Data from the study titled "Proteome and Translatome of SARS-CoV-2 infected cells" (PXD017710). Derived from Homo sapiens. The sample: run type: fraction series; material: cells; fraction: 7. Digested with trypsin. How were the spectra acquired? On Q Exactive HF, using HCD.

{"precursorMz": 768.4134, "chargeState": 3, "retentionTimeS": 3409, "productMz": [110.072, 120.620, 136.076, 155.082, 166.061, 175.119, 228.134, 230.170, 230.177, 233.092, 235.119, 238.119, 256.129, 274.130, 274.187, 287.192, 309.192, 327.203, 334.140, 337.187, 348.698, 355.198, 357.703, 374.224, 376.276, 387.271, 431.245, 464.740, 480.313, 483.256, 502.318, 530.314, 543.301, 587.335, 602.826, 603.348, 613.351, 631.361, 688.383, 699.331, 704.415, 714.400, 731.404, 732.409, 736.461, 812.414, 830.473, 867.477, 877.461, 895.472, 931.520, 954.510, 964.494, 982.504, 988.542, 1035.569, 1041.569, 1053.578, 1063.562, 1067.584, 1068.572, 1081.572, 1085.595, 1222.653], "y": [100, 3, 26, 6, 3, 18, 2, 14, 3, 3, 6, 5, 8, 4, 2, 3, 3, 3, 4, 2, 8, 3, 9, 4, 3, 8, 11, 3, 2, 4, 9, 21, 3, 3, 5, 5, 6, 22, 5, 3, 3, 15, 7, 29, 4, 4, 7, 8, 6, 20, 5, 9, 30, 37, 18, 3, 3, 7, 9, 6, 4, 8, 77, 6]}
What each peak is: [(110.072, "immonium H"), (136.076, "immonium Y"), (155.082, "int PG"), (175.119, "y1"), (228.134, "int VQ"), (230.170, "whole tag"), (235.119, "int HP"), (238.119, "int PGT-H2O"), (256.129, "int PGT"), (274.187, "y2"), (287.192, "b1"), (355.198, "int PGTV"), (374.224, "b2"), (387.271, "y3"), (431.245, "b3"), (483.256, "int PGTVQ"), (502.318, "a4"), (530.314, "b4"), (543.301, "y10^2"), (602.826, "y11-H2O^2"), (603.348, "y5"), (613.351, "b5-H2O"), (631.361, "b5"), (704.415, "a6"), (714.400, "b6-H2O"), (731.404, "y6"), (732.409, "b6"), (830.473, "y7"), (867.477, "a7"), (877.461, "b7-H2O"), (895.472, "b7"), (931.520, "y8"), (954.510, "a8"), (964.494, "b8-H2O"), (982.504, "b8"), (988.542, "y9"), (1053.578, "a9"), (1063.562, "b9-H2O"), (1067.584, "y10-H2O"), (1068.572, "y10-NH3"), (1081.572, "b9"), (1085.595, "y10"), (1222.653, "y11")]
Top candidate: (+229.16)-GSGVTTYSVHPGTVQSELVR
Conf.: 0.99
Formula: C97[13C]4H164N27[15N]O33 | Calculated mass: 2302.2120 Da | Cleavages seen: 18 of 19 | From protein: Retinol dehydrogenase 11 (RDH11, Q8TC12) | Position in protein: 222-241 | Taxon: Homo sapiens | Measured neutral mass: 2302.218 Da | Order not shown by the fragments: S16-E17